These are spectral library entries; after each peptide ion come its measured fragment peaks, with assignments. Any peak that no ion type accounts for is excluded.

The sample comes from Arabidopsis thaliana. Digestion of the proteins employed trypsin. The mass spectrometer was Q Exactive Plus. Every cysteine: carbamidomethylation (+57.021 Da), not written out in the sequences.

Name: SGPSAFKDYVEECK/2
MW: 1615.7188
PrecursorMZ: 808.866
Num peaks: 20
120.0812 42 imm F
129.1024 100 y1-H2O
130.0862 27 y1-NH3
133.0434 17 imm C(cam)
136.0753 50 imm Y
147.1118 49 y1
307.1442 85 y2
311.1366 17 b4-H2O
382.1746 27 b5-H2O
418.1762 17 y3-H2O
436.1821 19 y3
565.2288 22 y4
736.8387 20 y12 2+
800.3658 16 prec-NH3 2+
827.3546 20 y6
942.3845 25 y7
1052.4982 13 b10
1070.4789 26 y8
1217.5647 28 y9
1310.6010 16 b12
Certainty: 99%

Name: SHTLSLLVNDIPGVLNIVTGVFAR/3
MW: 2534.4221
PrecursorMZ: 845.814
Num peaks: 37
120.0802 20 imm F
155.0806 38 internal-PG
175.1196 18 y1
200.1382 10 internal-LN-CO
201.1230 11 internal-LS
225.0962 18 b2
228.1343 19 internal-LN
230.0752 28 internal-ND
246.1559 7 y2
254.1485 56 internal-PGV
329.1441 26 internal-VND
343.1596 8 internal-NDI
367.2336 20 internal-IPGV
393.2236 20 y3
439.2251 9 b4
492.2926 8 y4
508.2537 8 b5-H2O
526.2609 10 b5
549.3110 37 y5
594.3564 21 internal-PGVLNI
621.3251 26 b6-H2O
639.3386 25 b6
650.3667 45 y6
671.8892 34 y13 2+
734.4197 13 b7-H2O
749.4312 89 y7
752.4371 64 b7
833.4907 10 b8-H2O
851.4928 32 b8
862.5089 23 y8
976.5486 60 y9
1080.5795 59 b10
1089.6340 36 y10
1175.6450 7 b11-H2O
1245.7509 14 y12
1325.7622 10 y13-NH3
1342.7809 100 y13
Certainty: 99%